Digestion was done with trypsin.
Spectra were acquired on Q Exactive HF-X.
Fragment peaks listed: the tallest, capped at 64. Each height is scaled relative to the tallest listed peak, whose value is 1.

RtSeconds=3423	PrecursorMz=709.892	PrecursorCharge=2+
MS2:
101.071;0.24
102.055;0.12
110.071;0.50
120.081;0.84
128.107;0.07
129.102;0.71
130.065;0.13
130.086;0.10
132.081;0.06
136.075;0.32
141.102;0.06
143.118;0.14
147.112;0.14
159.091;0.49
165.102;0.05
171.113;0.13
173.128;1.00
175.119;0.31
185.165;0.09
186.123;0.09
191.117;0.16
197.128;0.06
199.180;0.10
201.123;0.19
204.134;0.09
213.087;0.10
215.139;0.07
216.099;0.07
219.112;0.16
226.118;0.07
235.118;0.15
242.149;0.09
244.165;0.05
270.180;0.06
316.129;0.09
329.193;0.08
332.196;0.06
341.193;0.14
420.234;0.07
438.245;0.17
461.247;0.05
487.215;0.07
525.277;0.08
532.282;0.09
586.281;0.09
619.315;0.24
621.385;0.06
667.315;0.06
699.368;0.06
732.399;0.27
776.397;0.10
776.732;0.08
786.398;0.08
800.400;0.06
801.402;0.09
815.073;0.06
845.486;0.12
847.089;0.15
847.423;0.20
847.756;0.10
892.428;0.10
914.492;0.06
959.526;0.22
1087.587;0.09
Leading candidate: AFLQNLLSASQAR
Confidence: 0.99
Modifications: none | Calculated mass: 1417.7678 Da | Matched intensity: 28% | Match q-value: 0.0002 | Neutral mass: 1417.769 Da | Order not shown by the fragments: A1-F2, S10-A12
Peak annotations: y1+ (175.12), y4+ (461.25), y5+ (532.28), y6+ (619.32), y7+ (732.40), y8+ (845.49), y9+ (959.53), y10+ (1087.59), b2+ (219.11), b3+ (332.20), a2+ (191.12), imm Q (101.07), imm F (120.08)